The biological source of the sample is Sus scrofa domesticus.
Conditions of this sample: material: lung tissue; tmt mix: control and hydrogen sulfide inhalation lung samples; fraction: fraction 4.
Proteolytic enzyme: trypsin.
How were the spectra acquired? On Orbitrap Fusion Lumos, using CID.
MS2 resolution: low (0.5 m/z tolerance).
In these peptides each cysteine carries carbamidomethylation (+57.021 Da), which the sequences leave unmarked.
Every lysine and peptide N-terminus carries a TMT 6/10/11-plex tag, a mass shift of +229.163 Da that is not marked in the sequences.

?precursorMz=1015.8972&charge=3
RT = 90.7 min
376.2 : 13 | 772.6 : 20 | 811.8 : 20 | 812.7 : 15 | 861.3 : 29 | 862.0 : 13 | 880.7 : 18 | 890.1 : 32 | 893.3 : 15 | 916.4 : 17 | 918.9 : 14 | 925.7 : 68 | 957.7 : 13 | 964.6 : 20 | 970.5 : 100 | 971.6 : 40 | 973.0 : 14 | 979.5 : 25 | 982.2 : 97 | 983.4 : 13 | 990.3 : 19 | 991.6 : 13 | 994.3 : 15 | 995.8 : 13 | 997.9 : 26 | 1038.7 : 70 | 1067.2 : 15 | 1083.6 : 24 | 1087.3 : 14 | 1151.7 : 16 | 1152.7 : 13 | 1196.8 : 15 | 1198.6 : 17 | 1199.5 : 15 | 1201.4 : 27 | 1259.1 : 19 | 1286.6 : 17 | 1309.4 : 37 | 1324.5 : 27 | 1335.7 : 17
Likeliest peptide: GLPAPWISFHGDDVGALLPTPDLAK (0.99)
Modifications: only the fixed ones
Elemental formula: C137[13C]8H223N31[15N]2O38
Backbone bonds with an ion: 12 of 24
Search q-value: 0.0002
Residues whose order the peaks leave open: G1-I7, H10-D13, P21-A24
Fragment assignments:
376.2 y1
772.6 y5
811.8 b13^2
861.3 b14^2
890.1 b15^2
925.7 b16^2
964.6 b7
970.5 y7
971.6 y7+i
973.0 b17-H2O^2
982.2 b17^2
997.9 y17^2
1038.7 b18^2
1083.6 y8
1087.3 b19^2
1196.8 y9
1198.6 b9
1199.5 b9+i
1324.5 y11
1335.7 b10 or b24^2